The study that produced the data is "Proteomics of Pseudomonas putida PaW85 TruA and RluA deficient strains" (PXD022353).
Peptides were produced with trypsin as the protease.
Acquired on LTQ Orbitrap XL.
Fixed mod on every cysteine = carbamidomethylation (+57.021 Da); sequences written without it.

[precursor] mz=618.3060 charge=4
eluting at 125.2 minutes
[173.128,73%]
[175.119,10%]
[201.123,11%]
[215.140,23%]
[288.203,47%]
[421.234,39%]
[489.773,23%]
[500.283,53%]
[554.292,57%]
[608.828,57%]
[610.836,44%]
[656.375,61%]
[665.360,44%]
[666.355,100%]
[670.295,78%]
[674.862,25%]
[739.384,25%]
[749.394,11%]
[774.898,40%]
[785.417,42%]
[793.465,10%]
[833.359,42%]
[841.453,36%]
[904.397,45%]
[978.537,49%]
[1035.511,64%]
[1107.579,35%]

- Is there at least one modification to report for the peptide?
  No modifications to list.

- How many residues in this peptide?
  The peptide is 20 residues long.

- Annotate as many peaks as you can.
  y1	175.119
y2	288.203
y5	665.360
y6	793.465
y8	978.537
y8 2+	489.773
y9	1107.579
y9 2+	554.292
y10 2+	610.836
y11 2+	674.862
y12 2+	739.384
y13 2+	774.898
y11-NH3 2+	666.355
b5-H2O	670.295
b6-H2O	833.359
b7-H2O	904.397
a2	215.140

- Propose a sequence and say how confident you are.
  ELCREYAAEQIEGQKTEFIR (0.99)

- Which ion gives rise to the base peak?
  The ion at m/z 666.355 is y11-NH3 2+, corresponding to the last 11 residues (QIEGQKTEFIR), charge 2+ after loss of ammonia.

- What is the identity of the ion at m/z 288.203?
  m/z 288.203: y2, the last 2 residues (IR), charge 1+.

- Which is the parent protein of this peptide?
  Isoleucine--tRNA ligase (ileS, Q88Q92), residues 121 to 140.

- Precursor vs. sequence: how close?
  The mass error is -0.4 ppm, as the calculated m/z is 618.3062.